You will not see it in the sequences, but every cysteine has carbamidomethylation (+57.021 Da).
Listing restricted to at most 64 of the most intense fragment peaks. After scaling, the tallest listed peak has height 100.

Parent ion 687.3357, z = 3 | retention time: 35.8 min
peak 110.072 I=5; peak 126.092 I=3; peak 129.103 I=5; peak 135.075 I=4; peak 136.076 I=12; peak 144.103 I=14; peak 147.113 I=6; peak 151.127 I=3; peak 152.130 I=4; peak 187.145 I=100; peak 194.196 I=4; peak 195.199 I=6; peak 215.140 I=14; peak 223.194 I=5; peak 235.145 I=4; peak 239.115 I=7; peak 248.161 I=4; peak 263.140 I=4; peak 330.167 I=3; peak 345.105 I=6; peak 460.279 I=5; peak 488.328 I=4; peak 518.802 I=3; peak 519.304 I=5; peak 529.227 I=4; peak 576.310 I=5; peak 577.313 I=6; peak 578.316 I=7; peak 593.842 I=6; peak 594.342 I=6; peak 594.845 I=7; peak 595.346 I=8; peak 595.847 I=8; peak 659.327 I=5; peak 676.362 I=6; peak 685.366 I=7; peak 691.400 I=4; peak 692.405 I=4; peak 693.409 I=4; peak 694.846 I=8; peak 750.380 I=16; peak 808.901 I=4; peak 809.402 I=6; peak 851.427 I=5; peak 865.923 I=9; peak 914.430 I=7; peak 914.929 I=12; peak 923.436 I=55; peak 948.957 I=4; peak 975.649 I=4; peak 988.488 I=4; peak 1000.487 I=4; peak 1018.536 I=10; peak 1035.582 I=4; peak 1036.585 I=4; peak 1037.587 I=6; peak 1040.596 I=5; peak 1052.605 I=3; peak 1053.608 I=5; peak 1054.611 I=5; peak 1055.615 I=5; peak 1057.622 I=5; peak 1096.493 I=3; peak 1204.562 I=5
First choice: TIDNDLALTDHTPGYGSAAK
Estimated probability: 99%
Runners-up: none in contention
Calculated monoisotopic mass: 2058.9858 Da | Precursor error: -0.3 ppm | Intensity explained: 57% | Backbone bonds with an ion: 10 of 19
Fragment ions:
peak 110.072 I=5 H immonium; peak 126.092 I=3 unassigned; peak 129.103 I=5 y1-H2O; peak 135.075 I=4 unassigned; peak 136.076 I=12 Y immonium; peak 144.103 I=14 unassigned; peak 147.113 I=6 y1; peak 151.127 I=3 unassigned; peak 152.130 I=4 unassigned; peak 187.145 I=100 a2; peak 194.196 I=4 unassigned; peak 195.199 I=6 unassigned; peak 215.140 I=14 b2; peak 223.194 I=5 unassigned; peak 235.145 I=4 unassigned; peak 239.115 I=7 internal HT; peak 248.161 I=4 unassigned; peak 263.140 I=4 unassigned; peak 330.167 I=3 b3; peak 345.105 I=6 internal DND; peak 460.279 I=5 unassigned; peak 488.328 I=4 unassigned; peak 518.802 I=3 unassigned; peak 519.304 I=5 unassigned; peak 529.227 I=4 unassigned; peak 576.310 I=5 unassigned; peak 577.313 I=6 unassigned; peak 578.316 I=7 unassigned; peak 593.842 I=6 unassigned; peak 594.342 I=6 unassigned; peak 594.845 I=7 unassigned; peak 595.346 I=8 unassigned; peak 595.847 I=8 unassigned; peak 659.327 I=5 y13²⁺; peak 676.362 I=6 unassigned; peak 685.366 I=7 unassigned; peak 691.400 I=4 unassigned; peak 692.405 I=4 unassigned; peak 693.409 I=4 unassigned; peak 694.846 I=8 y14²⁺; peak 750.380 I=16 y8; peak 808.901 I=4 y16²⁺; peak 809.402 I=6 y16²⁺ 13C; peak 851.427 I=5 y9; peak 865.923 I=9 y17²⁺; peak 914.430 I=7 y18-H2O²⁺; peak 914.929 I=12 y18-NH3²⁺; peak 923.436 I=55 y18²⁺; peak 948.957 I=4 unassigned; peak 975.649 I=4 unassigned; peak 988.488 I=4 y10; peak 1000.487 I=4 unassigned; peak 1018.536 I=10 unassigned; peak 1035.582 I=4 unassigned; peak 1036.585 I=4 unassigned; peak 1037.587 I=6 unassigned; peak 1040.596 I=5 unassigned; peak 1052.605 I=3 unassigned; peak 1053.608 I=5 unassigned; peak 1054.611 I=5 unassigned; peak 1055.615 I=5 unassigned; peak 1057.622 I=5 unassigned; peak 1096.493 I=3 unassigned; peak 1204.562 I=5 y12

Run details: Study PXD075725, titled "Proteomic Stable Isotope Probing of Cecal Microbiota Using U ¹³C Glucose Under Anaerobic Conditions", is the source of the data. Experimental condition: organism: mouse cecal microbiota; treatment: 100% U-13C glucose labelling; medium: deoxygenated M9 medium with 0.3 g/L sodium thioglycolate; setting: anaerobic incubation. Enzyme: trypsin. Which instrument and fragmentation? Orbitrap Fusion Lumos and HCD.